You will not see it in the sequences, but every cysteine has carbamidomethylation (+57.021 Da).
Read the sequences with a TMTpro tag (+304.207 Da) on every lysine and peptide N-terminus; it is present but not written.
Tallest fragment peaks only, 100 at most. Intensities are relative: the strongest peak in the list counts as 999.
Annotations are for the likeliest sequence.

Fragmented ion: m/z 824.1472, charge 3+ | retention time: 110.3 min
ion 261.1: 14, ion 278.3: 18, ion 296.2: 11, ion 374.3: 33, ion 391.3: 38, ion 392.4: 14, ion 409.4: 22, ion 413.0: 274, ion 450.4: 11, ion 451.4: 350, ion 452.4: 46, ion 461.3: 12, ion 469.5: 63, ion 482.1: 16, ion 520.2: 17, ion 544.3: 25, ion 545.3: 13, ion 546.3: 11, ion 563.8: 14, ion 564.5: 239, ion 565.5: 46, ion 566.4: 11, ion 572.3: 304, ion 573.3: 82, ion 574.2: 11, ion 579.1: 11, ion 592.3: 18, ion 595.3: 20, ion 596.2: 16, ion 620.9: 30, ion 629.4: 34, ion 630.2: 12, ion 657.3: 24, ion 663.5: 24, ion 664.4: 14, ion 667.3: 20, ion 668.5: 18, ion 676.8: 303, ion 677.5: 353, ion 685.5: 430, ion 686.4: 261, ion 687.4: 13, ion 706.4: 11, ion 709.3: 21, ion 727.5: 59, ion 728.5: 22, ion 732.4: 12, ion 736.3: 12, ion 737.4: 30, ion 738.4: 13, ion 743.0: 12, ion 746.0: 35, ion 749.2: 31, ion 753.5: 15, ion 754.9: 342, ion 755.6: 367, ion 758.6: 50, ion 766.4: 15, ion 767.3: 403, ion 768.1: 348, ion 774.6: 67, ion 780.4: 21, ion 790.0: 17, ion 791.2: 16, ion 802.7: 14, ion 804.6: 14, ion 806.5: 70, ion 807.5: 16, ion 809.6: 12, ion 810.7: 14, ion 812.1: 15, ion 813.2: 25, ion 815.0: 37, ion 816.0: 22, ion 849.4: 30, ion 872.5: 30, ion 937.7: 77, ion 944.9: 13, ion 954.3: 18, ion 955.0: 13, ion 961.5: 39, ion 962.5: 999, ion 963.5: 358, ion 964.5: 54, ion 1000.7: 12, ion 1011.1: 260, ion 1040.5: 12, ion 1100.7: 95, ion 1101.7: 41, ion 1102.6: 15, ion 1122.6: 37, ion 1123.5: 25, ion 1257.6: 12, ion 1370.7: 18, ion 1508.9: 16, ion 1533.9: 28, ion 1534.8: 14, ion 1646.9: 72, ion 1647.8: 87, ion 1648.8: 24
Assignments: 413.0 -> y4++ | 451.4 -> y1+ | 452.4 -> y1+ iso1 | 469.5 -> y5++ | 564.5 -> y2+ | 565.5 -> y2+ iso1 | 629.4 -> b9++ | 727.5 -> y3+ | 728.5 -> y3+ iso1 | 746.0 -> y10-H2O++ | 754.9 -> y10++ | 758.6 -> b11-H2O++ | 767.3 -> b11++ | 815.0 -> b12-H2O++ | 849.4 -> b5+ | 872.5 -> b13++ | 937.7 -> y5+ | 962.5 -> b6+ | 963.5 -> b6+ iso1 | 1100.7 -> y6+ | 1101.7 -> y6+ iso1 | 1533.9 -> b11+ | 1534.8 -> b11+ iso1 | 1646.9 -> b12+ | 1647.8 -> b12+ iso1
ID: QMGDLLPPTIYIPYLK [high]
Formula: C105[13C]14H190N20[15N]4O29S
Precursor mass error: -0.2 ppm
Intensity explained: 49%
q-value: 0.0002
Organism: Homo sapiens
Neutral mass: 2469.420 Da
Residues the ladder does not order: Q1-L5, P7-T9

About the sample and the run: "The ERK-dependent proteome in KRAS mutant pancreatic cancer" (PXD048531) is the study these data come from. The sample material stems from Homo sapiens. Recorded for this sample: material: cultured cells; health: pancreatic ductal adenocarcinoma (KRAS mutant); extract: total peptides (global proteome); multiplexed conditions: SCH772984 1 uM vs vehicle (DMSO), 1 h and 24 h; fraction: 8. Proteolysis: trypsin. Mass spectrometer: Orbitrap Fusion Lumos. Fragmentation method: CID. Fragment m/z values are accurate only to about 0.5.